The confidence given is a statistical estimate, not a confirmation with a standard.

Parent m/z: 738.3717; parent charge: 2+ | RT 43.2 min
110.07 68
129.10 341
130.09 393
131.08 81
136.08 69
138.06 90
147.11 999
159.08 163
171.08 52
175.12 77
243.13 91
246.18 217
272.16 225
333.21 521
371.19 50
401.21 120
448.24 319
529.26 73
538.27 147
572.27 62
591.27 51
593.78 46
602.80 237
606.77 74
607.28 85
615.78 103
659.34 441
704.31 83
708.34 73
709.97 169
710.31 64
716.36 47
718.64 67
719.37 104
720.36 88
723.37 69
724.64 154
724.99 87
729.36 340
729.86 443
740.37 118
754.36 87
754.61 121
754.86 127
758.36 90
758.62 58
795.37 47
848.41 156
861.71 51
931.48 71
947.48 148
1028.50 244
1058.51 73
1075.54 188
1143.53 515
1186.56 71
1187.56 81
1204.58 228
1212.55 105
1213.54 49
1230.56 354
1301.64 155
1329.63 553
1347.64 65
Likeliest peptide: SAIEQVERDDSVK
Assignment confidence: 99%
Next best: none found
Modified residues: none
Molecular formula: C60H102N18O25
Theoretical neutral mass: 1474.7264 Da
Cleavages seen: 10 of 12
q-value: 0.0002
Protein: Trifunctional enzyme subunit alpha, mitochondrial (WBGene00099283, A0A2A6BV34)
Protein positions: 65-77
Neutral mass: 1474.729 Da
Residues whose order the peaks leave open: S1-A2, R8-D9
Fragment assignments:
| m/z | ion |
|---|---|
| 147.11 | y1 |
| 1329.63 | b12 |
| 333.21 | y3 |
| 1143.53 | b10 |
| 729.86 | prec-NH3²⁺ |
| 659.34 | y11²⁺ |
| 130.09 | y1-NH3 |
| 1230.56 | b11 |
| 129.10 | y1-H2O |
| 729.36 | prec-H2O²⁺ |
| 448.24 | y4 |
| 1028.50 | b9 |
| 602.80 | y10²⁺ |
| 1204.58 | y10 |
| 272.16 | b3 |
| 246.18 | y2 |
| 1075.54 | y9 |
| 159.08 | b2 |
| 848.41 | y7 |
| 1301.64 | a12 |
| 947.48 | y8 |
| 538.27 | y9²⁺ |
| 401.21 | b4 |
| 1212.55 | b11-H2O |
| 719.37 | y6 |
| 615.78 | b11²⁺ |
| 243.13 | internal-IE |
| 1187.56 | y10-NH3 |
| 131.08 | a2 |
| 606.77 | b11-H2O²⁺ |
| 529.26 | b5 |
| 1058.51 | y9-NH3 |
| 1186.56 | y10-H2O |
| 572.27 | b10²⁺ |
| 371.19 | internal-IEQ |
| 1213.54 | b11-NH3 |

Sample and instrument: The study's record names Caenorhabditis briggsae and Pristionchus pacificus. Conditions of this sample: material: whole animals (gravid adults); genotype: wild type; treatment: IgG control (rabbit IgG); time: adult; extract: immunoprecipitation. Digestion: trypsin. Instrument: Q Exactive Plus (fragmentation by HCD).